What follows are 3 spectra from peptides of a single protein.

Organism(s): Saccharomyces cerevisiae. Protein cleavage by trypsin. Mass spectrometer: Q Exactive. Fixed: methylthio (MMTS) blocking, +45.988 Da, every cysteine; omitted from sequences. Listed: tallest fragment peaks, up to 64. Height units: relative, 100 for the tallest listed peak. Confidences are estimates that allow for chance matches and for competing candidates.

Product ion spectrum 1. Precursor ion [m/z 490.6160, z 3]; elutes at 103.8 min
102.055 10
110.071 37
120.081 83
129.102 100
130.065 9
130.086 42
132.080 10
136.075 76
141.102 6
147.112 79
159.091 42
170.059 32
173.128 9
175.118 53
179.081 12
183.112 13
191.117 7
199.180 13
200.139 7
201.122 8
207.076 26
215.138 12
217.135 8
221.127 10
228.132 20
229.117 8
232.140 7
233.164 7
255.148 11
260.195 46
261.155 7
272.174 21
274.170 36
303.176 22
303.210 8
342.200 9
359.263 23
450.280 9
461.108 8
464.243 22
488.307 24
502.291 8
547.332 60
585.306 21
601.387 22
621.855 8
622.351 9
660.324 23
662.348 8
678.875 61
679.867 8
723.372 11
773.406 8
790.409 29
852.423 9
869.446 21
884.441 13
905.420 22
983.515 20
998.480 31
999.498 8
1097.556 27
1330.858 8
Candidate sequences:
  LNLRENELEVLK 99%
Labelled peaks:
102.055 10 Imm-E
110.071 37 unassigned
120.081 83 unassigned
129.102 100 y1-H2O
130.065 9 unassigned
130.086 42 y1-NH3
132.080 10 unassigned
136.075 76 unassigned
141.102 6 unassigned
147.112 79 y1
159.091 42 unassigned
170.059 32 unassigned
173.128 9 unassigned
175.118 53 unassigned
179.081 12 unassigned
183.112 13 unassigned
191.117 7 unassigned
199.180 13 unassigned
200.139 7 a2
201.122 8 unassigned
207.076 26 unassigned
215.138 12 unassigned
217.135 8 unassigned
221.127 10 unassigned
228.132 20 b2
229.117 8 unassigned
232.140 7 unassigned
233.164 7 unassigned
255.148 11 unassigned
260.195 46 y2
261.155 7 unassigned
272.174 21 unassigned
274.170 36 unassigned
303.176 22 unassigned
303.210 8 unassigned
342.200 9 LEV internal
359.263 23 y3
450.280 9 unassigned
461.108 8 unassigned
464.243 22 unassigned
488.307 24 y4
502.291 8 unassigned
547.332 60 unassigned
585.306 21 unassigned
601.387 22 y5
621.855 8 y10++
622.351 9 y10++ 13C
660.324 23 unassigned
662.348 8 unassigned
678.875 61 y11++
679.867 8 unassigned
723.372 11 b6-NH3
773.406 8 unassigned
790.409 29 unassigned
852.423 9 b7-NH3
869.446 21 b7
884.441 13 unassigned
905.420 22 unassigned
983.515 20 unassigned
998.480 31 unassigned
999.498 8 unassigned
1097.556 27 unassigned
1330.858 8 unassigned

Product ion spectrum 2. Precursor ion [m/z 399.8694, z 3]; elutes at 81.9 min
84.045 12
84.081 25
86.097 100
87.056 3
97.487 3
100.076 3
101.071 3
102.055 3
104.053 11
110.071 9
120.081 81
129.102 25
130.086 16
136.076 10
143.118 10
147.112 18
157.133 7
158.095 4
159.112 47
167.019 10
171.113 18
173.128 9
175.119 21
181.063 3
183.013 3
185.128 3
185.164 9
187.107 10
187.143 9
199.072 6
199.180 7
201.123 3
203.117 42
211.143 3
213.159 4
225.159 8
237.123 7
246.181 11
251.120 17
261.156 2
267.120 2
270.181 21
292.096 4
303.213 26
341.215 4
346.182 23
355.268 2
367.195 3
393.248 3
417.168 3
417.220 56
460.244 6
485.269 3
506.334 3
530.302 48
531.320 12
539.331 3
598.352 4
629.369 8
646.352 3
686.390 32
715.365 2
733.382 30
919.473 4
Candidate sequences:
  FMSVSDLDKR 99%
Labelled peaks:
84.045 12 unassigned
84.081 25 Imm-K-NH3
86.097 100 Imm-L/I
87.056 3 unassigned
97.487 3 unassigned
100.076 3 unassigned
101.071 3 unassigned
102.055 3 unassigned
104.053 11 Imm-M
110.071 9 unassigned
120.081 81 Imm-F
129.102 25 unassigned
130.086 16 unassigned
136.076 10 unassigned
143.118 10 unassigned
147.112 18 unassigned
157.133 7 unassigned
158.095 4 y1-NH3
159.112 47 unassigned
167.019 10 unassigned
171.113 18 unassigned
173.128 9 unassigned
175.119 21 y1
181.063 3 unassigned
183.013 3 unassigned
185.128 3 unassigned
185.164 9 unassigned
187.107 10 unassigned
187.143 9 unassigned
199.072 6 unassigned
199.180 7 unassigned
201.123 3 unassigned
203.117 42 unassigned
211.143 3 unassigned
213.159 4 unassigned
225.159 8 unassigned
237.123 7 unassigned
246.181 11 unassigned
251.120 17 a2
261.156 2 unassigned
267.120 2 unassigned
270.181 21 unassigned
292.096 4 unassigned
303.213 26 y2
341.215 4 unassigned
346.182 23 unassigned
355.268 2 unassigned
367.195 3 y6++
393.248 3 unassigned
417.168 3 unassigned
417.220 56 unassigned
460.244 6 y8++
485.269 3 unassigned
506.334 3 unassigned
530.302 48 unassigned
531.320 12 y4
539.331 3 unassigned
598.352 4 unassigned
629.369 8 unassigned
646.352 3 y5
686.390 32 unassigned
715.365 2 y6-H2O
733.382 30 y6
919.473 4 y8

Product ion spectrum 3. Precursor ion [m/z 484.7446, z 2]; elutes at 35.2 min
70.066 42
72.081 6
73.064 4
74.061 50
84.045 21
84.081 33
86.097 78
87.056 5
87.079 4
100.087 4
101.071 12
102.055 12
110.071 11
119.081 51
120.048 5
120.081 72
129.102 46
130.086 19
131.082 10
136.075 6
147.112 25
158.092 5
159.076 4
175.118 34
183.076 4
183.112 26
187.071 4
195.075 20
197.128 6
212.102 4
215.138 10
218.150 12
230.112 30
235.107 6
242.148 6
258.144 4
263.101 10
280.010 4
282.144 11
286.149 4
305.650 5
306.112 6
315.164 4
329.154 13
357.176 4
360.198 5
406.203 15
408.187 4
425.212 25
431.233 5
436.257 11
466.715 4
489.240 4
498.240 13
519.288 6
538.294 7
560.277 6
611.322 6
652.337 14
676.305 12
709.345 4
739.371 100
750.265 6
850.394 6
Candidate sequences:
  TQSNLSYR 99%
Labelled peaks:
70.066 42 unassigned
72.081 6 unassigned
73.064 4 unassigned
74.061 50 a1
84.045 21 Imm-Q-NH3
84.081 33 unassigned
86.097 78 Imm-L/I
87.056 5 Imm-N
87.079 4 unassigned
100.087 4 unassigned
101.071 12 Imm-Q
102.055 12 unassigned
110.071 11 unassigned
119.081 51 unassigned
120.048 5 unassigned
120.081 72 unassigned
129.102 46 unassigned
130.086 19 unassigned
131.082 10 unassigned
136.075 6 Imm-Y
147.112 25 unassigned
158.092 5 y1-NH3
159.076 4 unassigned
175.118 34 y1
183.076 4 unassigned
183.112 26 unassigned
187.071 4 unassigned
195.075 20 unassigned
197.128 6 unassigned
212.102 4 b2-H2O
215.138 10 unassigned
218.150 12 unassigned
230.112 30 b2
235.107 6 unassigned
242.148 6 unassigned
258.144 4 unassigned
263.101 10 unassigned
280.010 4 unassigned
282.144 11 unassigned
286.149 4 unassigned
305.650 5 unassigned
306.112 6 unassigned
315.164 4 SNL internal
329.154 13 unassigned
357.176 4 unassigned
360.198 5 unassigned
406.203 15 unassigned
408.187 4 y3-NH3
425.212 25 y3
431.233 5 unassigned
436.257 11 unassigned
466.715 4 unassigned
489.240 4 unassigned
498.240 13 unassigned
519.288 6 unassigned
538.294 7 y4
560.277 6 unassigned
611.322 6 unassigned
652.337 14 y5
676.305 12 unassigned
709.345 4 unassigned
739.371 100 y6
750.265 6 unassigned
850.394 6 y7-NH3

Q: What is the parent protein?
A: Proteasome activator BLM10 (BLM10, P43583).